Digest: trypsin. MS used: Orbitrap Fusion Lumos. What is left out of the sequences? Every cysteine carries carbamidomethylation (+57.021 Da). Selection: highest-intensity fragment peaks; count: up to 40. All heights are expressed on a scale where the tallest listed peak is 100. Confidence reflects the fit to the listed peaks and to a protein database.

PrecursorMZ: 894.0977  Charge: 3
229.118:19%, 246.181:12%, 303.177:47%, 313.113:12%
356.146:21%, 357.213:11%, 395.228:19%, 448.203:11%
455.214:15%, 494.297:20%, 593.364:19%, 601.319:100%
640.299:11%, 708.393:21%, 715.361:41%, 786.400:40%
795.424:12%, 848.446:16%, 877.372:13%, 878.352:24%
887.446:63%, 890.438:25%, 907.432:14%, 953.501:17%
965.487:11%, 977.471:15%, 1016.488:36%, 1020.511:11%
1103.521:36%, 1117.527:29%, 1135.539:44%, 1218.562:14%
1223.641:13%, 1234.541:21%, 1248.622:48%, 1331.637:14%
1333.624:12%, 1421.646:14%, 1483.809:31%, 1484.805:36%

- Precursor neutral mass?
  Neutral mass: 2679.271 Da; formula: (m/z − 1.00728) × 3.

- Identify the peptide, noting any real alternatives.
  LDLTFYHSSAITNNSETANPEEVK - 99%

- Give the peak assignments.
  229.118 = b2, 246.181 = y2, 356.146 = int PEE, 357.213 = y3-H2O, 455.214 = int PEEV, 601.319 = y5, 715.361 = y6, 786.400 = y7, 887.446 = y8, 890.438 = b7, 977.471 = b8, 1016.488 = y9, 1103.521 = y10, 1117.527 = b10-H2O, 1135.539 = b10, 1248.622 = b11

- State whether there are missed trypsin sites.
  Zero.

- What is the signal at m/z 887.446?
  The ion observed at m/z 887.446 is y8. It represents the last 8 residues (TANPEEVK), charge 1+.

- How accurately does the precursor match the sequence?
  Calc. m/z 894.0961, error +1.8 ppm.